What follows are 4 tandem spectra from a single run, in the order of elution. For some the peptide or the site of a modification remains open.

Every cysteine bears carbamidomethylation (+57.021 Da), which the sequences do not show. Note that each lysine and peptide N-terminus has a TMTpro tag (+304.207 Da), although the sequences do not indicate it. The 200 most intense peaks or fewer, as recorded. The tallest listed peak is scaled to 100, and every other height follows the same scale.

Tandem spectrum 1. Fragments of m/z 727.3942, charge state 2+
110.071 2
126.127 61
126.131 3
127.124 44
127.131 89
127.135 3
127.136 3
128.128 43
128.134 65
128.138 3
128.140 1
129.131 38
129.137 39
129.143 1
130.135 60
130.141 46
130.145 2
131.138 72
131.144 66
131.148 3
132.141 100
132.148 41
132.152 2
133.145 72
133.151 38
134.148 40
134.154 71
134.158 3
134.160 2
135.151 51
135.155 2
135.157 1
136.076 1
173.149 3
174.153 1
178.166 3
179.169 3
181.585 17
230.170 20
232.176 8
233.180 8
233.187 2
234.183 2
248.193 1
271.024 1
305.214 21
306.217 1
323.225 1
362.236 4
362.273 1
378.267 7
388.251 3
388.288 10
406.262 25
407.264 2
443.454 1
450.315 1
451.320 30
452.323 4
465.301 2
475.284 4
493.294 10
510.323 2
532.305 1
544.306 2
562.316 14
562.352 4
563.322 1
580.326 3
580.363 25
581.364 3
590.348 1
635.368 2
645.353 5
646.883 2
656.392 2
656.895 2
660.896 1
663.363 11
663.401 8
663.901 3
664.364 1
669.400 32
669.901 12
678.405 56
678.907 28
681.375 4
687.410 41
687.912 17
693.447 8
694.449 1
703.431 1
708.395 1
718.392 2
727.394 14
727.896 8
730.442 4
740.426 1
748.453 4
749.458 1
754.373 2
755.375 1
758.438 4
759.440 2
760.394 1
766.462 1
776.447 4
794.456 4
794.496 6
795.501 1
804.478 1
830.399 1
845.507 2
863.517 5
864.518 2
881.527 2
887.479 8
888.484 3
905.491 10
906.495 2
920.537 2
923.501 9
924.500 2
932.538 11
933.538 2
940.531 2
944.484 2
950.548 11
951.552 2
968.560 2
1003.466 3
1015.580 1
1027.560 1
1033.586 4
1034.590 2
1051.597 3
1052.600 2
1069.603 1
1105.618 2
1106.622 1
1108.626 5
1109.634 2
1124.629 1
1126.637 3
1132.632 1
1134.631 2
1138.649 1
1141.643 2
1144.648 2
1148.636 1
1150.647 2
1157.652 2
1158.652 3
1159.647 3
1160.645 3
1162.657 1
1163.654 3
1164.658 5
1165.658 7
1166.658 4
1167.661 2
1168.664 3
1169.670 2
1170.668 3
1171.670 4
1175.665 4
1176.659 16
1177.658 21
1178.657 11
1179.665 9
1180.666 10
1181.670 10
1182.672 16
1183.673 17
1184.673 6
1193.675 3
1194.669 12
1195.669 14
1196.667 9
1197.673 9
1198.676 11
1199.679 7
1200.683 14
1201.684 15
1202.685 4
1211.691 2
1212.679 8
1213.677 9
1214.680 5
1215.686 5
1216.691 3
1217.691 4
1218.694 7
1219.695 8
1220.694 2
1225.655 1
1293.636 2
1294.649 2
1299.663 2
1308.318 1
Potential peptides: {"TSS(ph)TIEK": "65%", "TSST(ph)IEK": "25%"}
The site of the modification is ambiguous.
Taxon: Plasmodium falciparum
Identified fragments, assuming the first: 132.14 = reporter ion, 127.13 = reporter ion, 133.15 = reporter ion, 131.14 = reporter ion, 134.15 = reporter ion, 131.14 = reporter ion, 128.13 = reporter ion, 126.13 = reporter ion, 130.14 = reporter ion, 678.41 = parent-H3PO4^2, 135.15 = reporter ion, 130.14 = reporter ion, 127.12 = reporter ion, 128.13 = reporter ion, 132.15 = reporter ion, 134.15 = reporter ion, 129.14 = reporter ion, 129.13 = reporter ion, 133.15 = reporter ion, 451.32 = y1, 678.91 = parent-H3PO4^2+i, 580.36 = y2, 406.26 = b1, 305.21 = intact tag, 562.32 = b3-H3PO4, 727.39 = parent^2, 663.36 = b4-H3PO4, 950.55 = y6-H3PO4, 905.49 = b6-H3PO4, 493.29 = b2, 693.45 = y3, 727.90 = parent^2+i, 378.27 = a1, 794.50 = y4, 863.52 = y5-H3PO4, 475.28 = b2-H2O, 562.35 = y2-H2O, 452.32 = y1+i, 776.45 = b5-H3PO4, 127.14 = reporter ion, 1003.47 = b6, 581.36 = y2+i, 134.16 = reporter ion, 127.14 = reporter ion, 128.14 = reporter ion, 131.15 = reporter ion, 126.13 = reporter ion, 906.50 = b6-H3PO4+i, 951.55 = y6-H3PO4+i, 132.15 = reporter ion, 130.15 = reporter ion, 135.16 = reporter ion, 718.39 = parent-H2O^2, 407.26 = b1+i, 134.16 = reporter ion, 465.30 = a2, 864.52 = y5-H3PO4+i, 795.50 = y4+i, 128.14 = reporter ion, 563.32 = b3-H3PO4+i, 664.36 = b4-H3PO4+i, 135.16 = reporter ion, 129.14 = reporter ion, 694.45 = y3+i, 306.22 = intact tag+i

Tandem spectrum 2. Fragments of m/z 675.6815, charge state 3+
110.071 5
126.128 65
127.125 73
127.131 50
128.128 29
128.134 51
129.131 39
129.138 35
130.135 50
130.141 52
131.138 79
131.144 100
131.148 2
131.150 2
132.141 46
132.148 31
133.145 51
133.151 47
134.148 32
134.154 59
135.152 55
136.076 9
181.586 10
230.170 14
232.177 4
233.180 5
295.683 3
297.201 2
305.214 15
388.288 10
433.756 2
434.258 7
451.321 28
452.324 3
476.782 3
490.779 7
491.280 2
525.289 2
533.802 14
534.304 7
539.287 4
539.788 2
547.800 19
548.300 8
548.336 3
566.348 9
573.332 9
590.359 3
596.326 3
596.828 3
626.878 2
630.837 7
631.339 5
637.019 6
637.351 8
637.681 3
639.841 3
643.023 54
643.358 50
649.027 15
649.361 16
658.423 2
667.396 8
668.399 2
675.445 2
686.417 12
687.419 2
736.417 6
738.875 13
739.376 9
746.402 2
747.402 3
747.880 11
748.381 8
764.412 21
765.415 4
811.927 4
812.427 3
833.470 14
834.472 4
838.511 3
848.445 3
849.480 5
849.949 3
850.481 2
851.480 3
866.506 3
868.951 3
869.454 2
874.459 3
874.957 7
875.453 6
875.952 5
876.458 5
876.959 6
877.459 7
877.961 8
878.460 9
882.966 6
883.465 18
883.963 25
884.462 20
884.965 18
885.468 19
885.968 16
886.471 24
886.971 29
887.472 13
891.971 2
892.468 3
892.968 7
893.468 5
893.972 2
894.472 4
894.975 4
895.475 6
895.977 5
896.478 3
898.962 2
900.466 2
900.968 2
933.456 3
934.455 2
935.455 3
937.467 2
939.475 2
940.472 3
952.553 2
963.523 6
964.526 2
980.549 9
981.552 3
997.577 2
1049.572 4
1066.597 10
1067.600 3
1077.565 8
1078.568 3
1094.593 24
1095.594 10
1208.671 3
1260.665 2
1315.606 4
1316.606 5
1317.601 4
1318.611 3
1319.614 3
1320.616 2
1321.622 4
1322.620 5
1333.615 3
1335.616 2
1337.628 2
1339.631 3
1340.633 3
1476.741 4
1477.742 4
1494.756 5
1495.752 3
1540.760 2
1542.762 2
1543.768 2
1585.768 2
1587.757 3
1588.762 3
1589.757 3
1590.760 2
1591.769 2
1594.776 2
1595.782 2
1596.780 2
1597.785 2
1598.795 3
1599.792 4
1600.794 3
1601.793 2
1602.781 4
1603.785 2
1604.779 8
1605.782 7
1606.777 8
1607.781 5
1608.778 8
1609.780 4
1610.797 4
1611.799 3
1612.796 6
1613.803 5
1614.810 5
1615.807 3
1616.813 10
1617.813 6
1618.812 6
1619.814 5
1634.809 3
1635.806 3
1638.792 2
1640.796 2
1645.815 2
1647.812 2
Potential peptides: {"ERLYNNPS(ph)TDK": "98%"}
Intensity explained: 66%; Bond coverage: 9 of 10; Taxon: Plasmodium falciparum; Order taken from the database: L3-Y4
Identified fragments: 131.14 = reporter ion, 131.14 = reporter ion, 127.13 = reporter ion, 126.13 = reporter ion, 134.15 = reporter ion, 135.15 = reporter ion, 643.02 = parent-H3PO4^3, 130.14 = reporter ion, 128.13 = reporter ion, 133.15 = reporter ion, 127.13 = reporter ion, 130.14 = reporter ion, 643.36 = parent-H3PO4^3+i, 133.15 = reporter ion, 132.14 = reporter ion, 129.13 = reporter ion, 129.14 = reporter ion, 134.15 = reporter ion, 132.15 = reporter ion, 128.13 = reporter ion, 451.32 = y1, 1094.59 = b6, 547.80 = b6^2, 305.21 = intact tag, 833.47 = y5-H3PO4, 738.88 = b10-H3PO4^2, 686.42 = b3-NH3, 1095.59 = b6+i, 1066.60 = a6, 136.08 = imm Y, 566.35 = y2, 573.33 = b2-NH3, 980.55 = b5, 739.38 = b10-H3PO4^2+i, 667.40 = y3, 548.30 = b6^2+i, 1077.57 = b6-NH3, 630.84 = b8-H3PO4^2, 434.26 = b1, 490.78 = b5^2, 736.42 = y4-H3PO4, 963.52 = b5-NH3, 849.48 = b4-NH3, 631.34 = b8-H3PO4^2+i, 1476.74 = b10-H3PO4, 539.29 = b6-NH3^2, 1477.74 = b10-H3PO4+i, 834.47 = y5-H3PO4+i, 590.36 = b2, 596.83 = b7^2+i, 1067.60 = a6+i, 981.55 = b5+i, 295.68 = b2^2, 548.34 = y2-H2O, 1078.57 = b6-NH3+i, 596.33 = b7^2, 747.40 = y10-H3PO4^2, 452.32 = y1+i, 838.51 = a4, 866.51 = b4, 952.55 = a5, 131.15 = reporter ion, 964.53 = b5-NH3+i, 131.15 = reporter ion, 850.48 = b4-NH3+i, 433.76 = b4^2, 491.28 = b5^2+i, 1260.67 = b8-H3PO4, 668.40 = y3+i, 539.79 = b6-NH3^2+i, 687.42 = b3-NH3+i

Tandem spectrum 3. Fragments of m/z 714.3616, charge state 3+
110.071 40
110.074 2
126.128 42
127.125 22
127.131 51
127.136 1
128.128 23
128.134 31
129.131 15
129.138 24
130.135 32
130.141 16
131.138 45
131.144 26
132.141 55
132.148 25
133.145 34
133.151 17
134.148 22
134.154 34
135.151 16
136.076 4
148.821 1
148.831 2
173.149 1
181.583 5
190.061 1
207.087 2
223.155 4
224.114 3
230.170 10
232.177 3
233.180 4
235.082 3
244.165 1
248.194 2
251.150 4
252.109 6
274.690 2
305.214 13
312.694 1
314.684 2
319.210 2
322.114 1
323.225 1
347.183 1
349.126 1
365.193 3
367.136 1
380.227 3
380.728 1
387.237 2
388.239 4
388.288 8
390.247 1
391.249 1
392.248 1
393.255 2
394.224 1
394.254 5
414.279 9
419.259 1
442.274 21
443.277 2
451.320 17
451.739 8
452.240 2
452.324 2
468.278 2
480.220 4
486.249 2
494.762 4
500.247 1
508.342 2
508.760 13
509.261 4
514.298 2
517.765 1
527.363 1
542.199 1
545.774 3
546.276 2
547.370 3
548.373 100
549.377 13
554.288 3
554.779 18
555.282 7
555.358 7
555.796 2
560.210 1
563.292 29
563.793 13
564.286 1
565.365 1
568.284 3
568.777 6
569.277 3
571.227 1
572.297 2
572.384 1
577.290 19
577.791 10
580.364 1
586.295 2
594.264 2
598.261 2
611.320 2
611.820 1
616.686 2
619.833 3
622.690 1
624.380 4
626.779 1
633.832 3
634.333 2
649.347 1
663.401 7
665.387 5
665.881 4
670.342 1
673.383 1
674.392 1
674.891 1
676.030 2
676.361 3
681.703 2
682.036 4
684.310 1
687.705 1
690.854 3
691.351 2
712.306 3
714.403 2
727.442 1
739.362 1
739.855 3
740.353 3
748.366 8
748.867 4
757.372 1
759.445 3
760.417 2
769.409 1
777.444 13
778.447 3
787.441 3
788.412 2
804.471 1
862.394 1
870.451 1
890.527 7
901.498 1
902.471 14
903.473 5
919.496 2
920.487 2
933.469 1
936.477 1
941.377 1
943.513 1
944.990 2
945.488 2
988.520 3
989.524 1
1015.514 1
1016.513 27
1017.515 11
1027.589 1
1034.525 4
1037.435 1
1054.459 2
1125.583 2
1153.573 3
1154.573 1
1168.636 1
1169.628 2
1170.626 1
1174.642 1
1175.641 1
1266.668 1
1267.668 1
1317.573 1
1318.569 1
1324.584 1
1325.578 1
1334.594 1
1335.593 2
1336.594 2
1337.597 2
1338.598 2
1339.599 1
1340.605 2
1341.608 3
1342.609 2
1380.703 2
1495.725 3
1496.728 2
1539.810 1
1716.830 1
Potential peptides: {"HIS(ph)YDNHLNDPK": "99%"}
Intensity explained: 76%; Bond coverage: 8 of 11; Taxon: Plasmodium falciparum; Order taken from the database: S3-N6
Identified fragments: 548.37 = y2, 132.14 = reporter ion, 127.13 = reporter ion, 131.14 = reporter ion, 126.13 = reporter ion, 110.07 = imm H, 134.15 = reporter ion, 133.15 = reporter ion, 130.14 = reporter ion, 128.13 = reporter ion, 1016.51 = b6-H3PO4, 131.14 = reporter ion, 132.15 = reporter ion, 129.14 = reporter ion, 128.13 = reporter ion, 134.15 = reporter ion, 127.13 = reporter ion, 442.27 = b1, 577.29 = b7-H3PO4^2, 451.32 = y1, 133.15 = reporter ion, 130.14 = reporter ion, 135.15 = reporter ion, 129.13 = reporter ion, 902.47 = b5-H3PO4, 549.38 = y2+i, 777.44 = y4, 508.76 = b6-H3PO4^2, 305.21 = intact tag, 1017.52 = b6-H3PO4+i, 577.79 = b7-H3PO4^2+i, 414.28 = a1, 451.74 = b5-H3PO4^2, 748.37 = b10-H3PO4^2, 663.40 = y3, 555.36 = b2, 890.53 = y5, 252.11 = int(NH), 903.47 = b5-H3PO4+i, 509.26 = b6-H3PO4^2+i, 624.38 = b3-H3PO4, 748.87 = b10-H3PO4^2+i, 251.15 = int(HL), 223.16 = int(HL-CO), 480.22 = int(DNHL), 136.08 = imm Y, 682.04 = parent-H3PO4^3+i, 1495.73 = b10-H3PO4, 778.45 = y4+i, 224.11 = int(NH-CO), 365.19 = int(NHL), 787.44 = b4-H3PO4, 1153.57 = b7-H3PO4, 633.83 = b8-H3PO4^2, 690.85 = b9-H3PO4^2, 452.32 = y1+i, 1496.73 = b10-H3PO4+i, 443.28 = b1+i, 452.24 = b5-H3PO4^2+i, 681.70 = parent-H3PO4^3, 274.69 = y2^2, 634.33 = b8-H3PO4^2+i, 1380.70 = b9-H3PO4, 760.42 = y4-NH3, 514.30 = y6^2, 691.35 = b9-H3PO4^2+i, 312.69 = b3-H3PO4^2, 527.36 = a2, 127.14 = reporter ion, 367.14 = int(DNH), 1154.57 = b7-H3PO4+i, 394.22 = b4-H3PO4^2, 1027.59 = y6, 1266.67 = b8-H3PO4, 1267.67 = b8-H3PO4+i

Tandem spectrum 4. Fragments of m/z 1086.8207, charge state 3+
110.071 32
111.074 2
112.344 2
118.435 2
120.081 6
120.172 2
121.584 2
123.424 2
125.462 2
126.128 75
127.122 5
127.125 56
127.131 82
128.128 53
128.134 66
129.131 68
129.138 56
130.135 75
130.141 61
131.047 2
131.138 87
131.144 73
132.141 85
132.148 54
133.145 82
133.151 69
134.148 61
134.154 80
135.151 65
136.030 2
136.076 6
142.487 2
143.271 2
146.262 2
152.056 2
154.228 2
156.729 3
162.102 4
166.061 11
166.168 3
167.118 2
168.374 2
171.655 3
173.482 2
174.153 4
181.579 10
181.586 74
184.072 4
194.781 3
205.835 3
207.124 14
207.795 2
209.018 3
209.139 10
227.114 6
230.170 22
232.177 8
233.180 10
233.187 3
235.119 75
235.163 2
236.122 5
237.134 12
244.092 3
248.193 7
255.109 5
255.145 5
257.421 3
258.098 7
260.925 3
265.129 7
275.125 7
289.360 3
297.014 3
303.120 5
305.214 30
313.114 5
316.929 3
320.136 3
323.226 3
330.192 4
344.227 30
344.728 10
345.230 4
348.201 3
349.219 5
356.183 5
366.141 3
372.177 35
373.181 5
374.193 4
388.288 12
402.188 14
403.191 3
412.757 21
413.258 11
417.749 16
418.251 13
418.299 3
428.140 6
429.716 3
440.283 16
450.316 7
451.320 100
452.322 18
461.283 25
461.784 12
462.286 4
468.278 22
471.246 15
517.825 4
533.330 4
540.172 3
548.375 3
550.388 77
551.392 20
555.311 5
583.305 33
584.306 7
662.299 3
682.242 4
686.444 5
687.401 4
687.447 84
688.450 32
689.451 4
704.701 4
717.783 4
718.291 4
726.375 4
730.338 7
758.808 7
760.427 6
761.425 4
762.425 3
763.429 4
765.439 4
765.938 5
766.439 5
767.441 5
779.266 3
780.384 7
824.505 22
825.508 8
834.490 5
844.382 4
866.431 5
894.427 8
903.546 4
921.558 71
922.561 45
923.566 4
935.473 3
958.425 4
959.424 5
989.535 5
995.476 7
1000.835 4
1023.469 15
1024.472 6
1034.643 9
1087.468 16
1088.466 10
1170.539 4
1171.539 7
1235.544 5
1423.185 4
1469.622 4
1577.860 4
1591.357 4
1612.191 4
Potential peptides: {"YDM(ox)NNEFS(ph)NDENS(ph)ALIPHHVK": "99%"}
Intensity explained: 81%; Bond coverage: 11 of 20; Taxon: Plasmodium falciparum; Order taken from the database: E6-L15
Identified fragments: 451.32 = y1, 131.14 = reporter ion, 132.14 = reporter ion, 687.45 = y3, 133.15 = reporter ion, 127.13 = reporter ion, 134.15 = reporter ion, 550.39 = y2, 126.13 = reporter ion, 130.14 = reporter ion, 235.12 = int(PH), 131.14 = reporter ion, 921.56 = y5, 133.15 = reporter ion, 129.13 = reporter ion, 128.13 = reporter ion, 135.15 = reporter ion, 134.15 = reporter ion, 130.14 = reporter ion, 129.14 = reporter ion, 127.13 = reporter ion, 132.15 = reporter ion, 128.13 = reporter ion, 922.56 = y5+i, 372.18 = int(PHH), 583.31 = b2, 688.45 = y3+i, 110.07 = imm H, 344.23 = y3^2, 305.21 = intact tag, 461.28 = y5^2, 824.51 = y4, 468.28 = b1, 412.76 = y4^2, 551.39 = y2+i, 452.32 = y1+i, 440.28 = a1, 471.25 = int(PHHV), 1023.47 = b6-CH4SO, 207.12 = int(PH-CO), 461.78 = y5^2+i, 237.13 = int(HV), 413.26 = y4^2+i, 209.14 = int(HV-CO), 344.73 = y3^2+i, 1034.64 = y6, 894.43 = b5-CH4SO, 825.51 = y4+i, 275.13 = int(HH), 730.34 = b3, 780.38 = b4-CH4SO, 584.31 = b2+i, 120.08 = imm F, 136.08 = imm Y, 1024.47 = b6-CH4SO+i, 373.18 = int(PHH)+i, 236.12 = int(PH)+i, 555.31 = a2, 959.42 = b5+i, 766.44 = y11-H3PO4^2+i, 765.94 = y11-H3PO4^2, 127.12 = reporter ion, 923.57 = y5+2i, 958.43 = b5, 345.23 = y3^2+2i, 844.38 = b4, 462.29 = y5^2+2i, 689.45 = y3+2i, 1170.54 = b7-CH4SO, 374.19 = int(HHV), 517.83 = y6^2, 348.20 = int(IPH), 244.09 = int(NE), 111.07 = imm H+i

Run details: Derived from Plasmodium falciparum 3D7. Sample details: strain: 3D7; material: schizonts; treatment: compound 2 for 2 h then washout for 15 min; extract: phosphopeptides (SMOAC TiO2 and Fe-NTA), high pH reversed-phase fraction; tmt mix: PKG-GFP control, pkg T695A and pkg T695E lines (rapamycin treated), 3 biological x 2 technical replicates; fraction: 4. The peptides result from digestion with trypsin. These are HCD spectra acquired on Orbitrap Eclipse.